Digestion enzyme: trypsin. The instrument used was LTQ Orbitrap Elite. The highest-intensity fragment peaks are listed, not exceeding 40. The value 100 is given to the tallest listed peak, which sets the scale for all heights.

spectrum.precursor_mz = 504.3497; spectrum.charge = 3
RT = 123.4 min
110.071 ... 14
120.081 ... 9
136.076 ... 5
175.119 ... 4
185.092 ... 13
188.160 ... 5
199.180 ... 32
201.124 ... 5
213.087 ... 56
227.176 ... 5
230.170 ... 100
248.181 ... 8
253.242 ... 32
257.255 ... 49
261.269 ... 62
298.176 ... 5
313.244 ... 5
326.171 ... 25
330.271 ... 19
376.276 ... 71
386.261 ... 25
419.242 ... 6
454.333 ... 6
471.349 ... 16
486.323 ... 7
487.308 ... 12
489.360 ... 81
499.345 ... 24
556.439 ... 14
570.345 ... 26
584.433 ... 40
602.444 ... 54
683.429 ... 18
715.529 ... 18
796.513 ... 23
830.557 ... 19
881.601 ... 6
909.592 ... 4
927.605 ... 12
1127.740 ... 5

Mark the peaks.
  376.276 y1
  489.360 y2
  602.444 y3
  715.529 y4
  830.557 y5
  927.605 y6
  227.176 b2
  584.433 b3
  796.513 b5
  909.592 b6
  471.349 y2-H2O
  199.180 a2
  556.439 a3
  881.601 a6
  326.171 int PDI
  570.345 int K(tmt)PD
  683.429 int LK(tmt)PD
  230.170 cleaved tag

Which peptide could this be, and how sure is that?
1) LLK(tmt)PDILIK(tmt)	confident, 99%

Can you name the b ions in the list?
b2, b3, b5 and b6.

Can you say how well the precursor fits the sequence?
The m/z calculates to 504.3494, so the error is +0.6 ppm.